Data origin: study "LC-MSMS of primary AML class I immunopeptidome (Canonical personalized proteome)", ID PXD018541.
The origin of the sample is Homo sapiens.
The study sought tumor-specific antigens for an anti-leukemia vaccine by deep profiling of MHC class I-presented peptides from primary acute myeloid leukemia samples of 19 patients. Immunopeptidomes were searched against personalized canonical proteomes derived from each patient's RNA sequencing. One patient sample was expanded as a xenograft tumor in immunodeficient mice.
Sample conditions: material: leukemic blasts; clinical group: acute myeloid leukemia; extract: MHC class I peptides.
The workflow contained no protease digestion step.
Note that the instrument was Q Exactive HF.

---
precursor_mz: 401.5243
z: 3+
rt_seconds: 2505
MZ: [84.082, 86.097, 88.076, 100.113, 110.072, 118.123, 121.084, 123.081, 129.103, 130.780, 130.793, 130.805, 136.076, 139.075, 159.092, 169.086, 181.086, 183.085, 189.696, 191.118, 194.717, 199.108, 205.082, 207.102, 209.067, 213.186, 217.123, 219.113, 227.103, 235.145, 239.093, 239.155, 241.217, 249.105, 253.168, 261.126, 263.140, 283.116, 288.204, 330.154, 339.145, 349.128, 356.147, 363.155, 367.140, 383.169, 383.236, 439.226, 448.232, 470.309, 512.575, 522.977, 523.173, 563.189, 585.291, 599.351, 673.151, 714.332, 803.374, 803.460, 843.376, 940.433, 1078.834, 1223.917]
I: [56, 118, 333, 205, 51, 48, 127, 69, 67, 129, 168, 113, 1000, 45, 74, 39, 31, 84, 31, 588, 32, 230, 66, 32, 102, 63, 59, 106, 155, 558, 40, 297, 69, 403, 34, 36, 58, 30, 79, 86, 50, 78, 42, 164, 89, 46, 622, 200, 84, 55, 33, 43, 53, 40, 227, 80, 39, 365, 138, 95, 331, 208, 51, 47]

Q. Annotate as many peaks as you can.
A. y3 +SRW (448.232), y4 +H (585.291), y5 +E (714.332), y6 +E (843.376), y7 +P (940.433), b2 +VY (263.140), a2 (235.145), internal-PEE (356.147), H immonium (110.072), Y immonium (136.076), W immonium (159.092)

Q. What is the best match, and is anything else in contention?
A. VYPEEHSRW [0.99]